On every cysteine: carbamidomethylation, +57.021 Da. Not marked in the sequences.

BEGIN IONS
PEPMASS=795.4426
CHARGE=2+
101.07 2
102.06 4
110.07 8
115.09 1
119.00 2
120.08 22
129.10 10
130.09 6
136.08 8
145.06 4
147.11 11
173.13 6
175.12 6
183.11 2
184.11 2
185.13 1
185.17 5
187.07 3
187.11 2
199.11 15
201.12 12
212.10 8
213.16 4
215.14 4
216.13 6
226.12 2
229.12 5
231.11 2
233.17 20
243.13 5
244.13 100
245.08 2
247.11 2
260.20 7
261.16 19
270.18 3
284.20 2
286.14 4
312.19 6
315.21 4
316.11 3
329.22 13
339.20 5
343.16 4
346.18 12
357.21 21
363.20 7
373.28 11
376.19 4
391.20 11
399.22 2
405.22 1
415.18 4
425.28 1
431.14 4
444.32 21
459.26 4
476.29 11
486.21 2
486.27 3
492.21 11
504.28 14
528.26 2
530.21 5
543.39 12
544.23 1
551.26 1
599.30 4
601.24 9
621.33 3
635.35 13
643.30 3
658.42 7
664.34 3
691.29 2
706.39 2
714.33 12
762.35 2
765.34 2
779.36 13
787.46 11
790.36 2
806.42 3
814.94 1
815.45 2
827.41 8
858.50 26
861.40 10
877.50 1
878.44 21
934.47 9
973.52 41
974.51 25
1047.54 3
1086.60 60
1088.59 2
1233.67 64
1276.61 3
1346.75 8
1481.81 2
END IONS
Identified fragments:
147.11 → y1+
260.20 → y2+
373.28 → y3+
444.32 → y4+
543.39 → y5+
658.42 → y6+
787.46 → y7+
858.50 → y8+
973.52 → y9+
1086.60 → y10+
1233.67 → y11+
1346.75 → y12+
145.06 → b2+
244.13 → b3+
357.21 → b4+
504.28 → b5+
129.10 → y1-H2O+
130.09 → y1-NH3+
226.12 → b3-H2O+
339.20 → b4-H2O+
486.27 → b5-H2O+
216.13 → a3+
329.22 → a4+
476.29 → a5+
185.13 → internal AL
185.17 → internal VI-CO
187.07 → internal DA
201.12 → internal LD-CO
213.16 → internal VI
229.12 → internal LD
233.17 → internal IF-CO
245.08 → internal ED
261.16 → internal IF
270.18 → internal GVI
284.20 → internal VAL
286.14 → internal DVA
316.11 → internal DAE
376.19 → internal FLD
399.22 → internal DVAL
415.18 → internal AEDV
431.14 → internal DAED
102.06 → imm(E)
120.08 → imm(F)
Top candidate: SGVIFLDAEDVALLK
Certainty: 99%
Modifications: none; Chemical formula: C73H120N16O23; Monoisotopic mass: 1588.8712 Da; Mass error: -0.4 ppm; Matched intensity: 66%; Precursor neutral mass: 1588.871 Da; Stretches of unproven order: S1-G2

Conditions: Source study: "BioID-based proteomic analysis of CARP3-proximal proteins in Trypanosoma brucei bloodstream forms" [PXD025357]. The biological source of the sample is Trypanosoma brucei. Conditions of this sample: material: cells; time: bloodstream form. Proteins were digested with trypsin. Instrument = Q Exactive. Where isotope peaks gave a fragment's charge, it was converted to its singly charged m/z.